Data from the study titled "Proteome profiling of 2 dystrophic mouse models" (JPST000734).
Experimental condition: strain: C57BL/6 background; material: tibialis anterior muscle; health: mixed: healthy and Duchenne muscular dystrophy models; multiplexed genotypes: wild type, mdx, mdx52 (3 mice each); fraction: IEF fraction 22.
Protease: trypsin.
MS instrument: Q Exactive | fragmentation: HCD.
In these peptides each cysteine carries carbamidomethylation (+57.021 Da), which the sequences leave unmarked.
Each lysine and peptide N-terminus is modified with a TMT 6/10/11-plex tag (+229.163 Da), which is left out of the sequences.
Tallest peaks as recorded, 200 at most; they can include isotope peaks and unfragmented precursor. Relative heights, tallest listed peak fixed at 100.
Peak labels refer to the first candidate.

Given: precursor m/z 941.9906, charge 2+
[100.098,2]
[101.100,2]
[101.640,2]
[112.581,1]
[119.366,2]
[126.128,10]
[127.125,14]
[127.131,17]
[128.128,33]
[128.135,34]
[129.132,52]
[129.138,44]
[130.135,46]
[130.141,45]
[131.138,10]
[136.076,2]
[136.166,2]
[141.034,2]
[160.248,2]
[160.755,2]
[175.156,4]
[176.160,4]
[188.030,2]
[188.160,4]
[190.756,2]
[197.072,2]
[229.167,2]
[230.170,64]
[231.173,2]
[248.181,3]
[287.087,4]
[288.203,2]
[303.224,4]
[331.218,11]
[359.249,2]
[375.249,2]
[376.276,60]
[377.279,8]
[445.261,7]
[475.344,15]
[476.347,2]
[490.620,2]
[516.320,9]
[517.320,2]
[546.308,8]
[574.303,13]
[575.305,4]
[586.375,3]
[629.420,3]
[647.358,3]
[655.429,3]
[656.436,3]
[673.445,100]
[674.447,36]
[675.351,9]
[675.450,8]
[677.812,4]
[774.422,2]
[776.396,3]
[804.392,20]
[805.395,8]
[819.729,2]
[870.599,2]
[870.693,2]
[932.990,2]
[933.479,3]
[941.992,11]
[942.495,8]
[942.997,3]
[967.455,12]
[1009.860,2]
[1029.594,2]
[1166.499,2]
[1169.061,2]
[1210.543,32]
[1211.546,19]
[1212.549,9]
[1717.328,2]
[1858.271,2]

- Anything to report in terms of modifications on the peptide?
  None to report.

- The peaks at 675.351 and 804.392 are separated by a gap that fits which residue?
  With a residue mass of 129.043, glutamate (E) matches the gap of 129.041.

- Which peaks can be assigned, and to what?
  376.276 = y(1), 475.344 = y(2), 673.445 = y(4), 331.218 = b(1), 445.261 = b(2), 574.303 = b(3), 675.351 = b(4), 804.392 = b(5), 967.455 = b(6), 1210.543 = b(8), 359.249 = y(1)-NH3, 655.429 = y(4)-H2O, 303.224 = a(1), 546.308 = a(3), 647.358 = a(4), 776.396 = a(5), 932.990 = prec-H2O++, 933.479 = prec-NH3++, 941.992 = prec++, 136.076 = imm Y, 230.170 = tag ion, 126.128 = reporter ion, 127.125 = reporter ion, 127.131 = reporter ion, 128.128 = reporter ion, 128.135 = reporter ion, 129.132 = reporter ion, 129.138 = reporter ion, 130.135 = reporter ion, 130.141 = reporter ion, 131.138 = reporter ion, 231.173 = tag ion isotope, 377.279 = y(1) isotope, 476.347 = y(2) isotope, 575.305 = b(3) isotope, 674.447 = y(4) isotope, 675.450 = y(4) 2nd isotope, 805.395 = b(5) isotope, 942.495 = prec++ isotope, 942.997 = prec++ 2nd isotope, 1211.546 = b(8) isotope, 1212.549 = b(8) 2nd isotope

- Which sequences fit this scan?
  TNETEYQDPTVK (0.99)

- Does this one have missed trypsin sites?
  Missed sites: 0.

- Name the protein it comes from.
  Calcium uptake protein 2, mitochondrial (Micu2, Q8CD10), residues 212 to 223.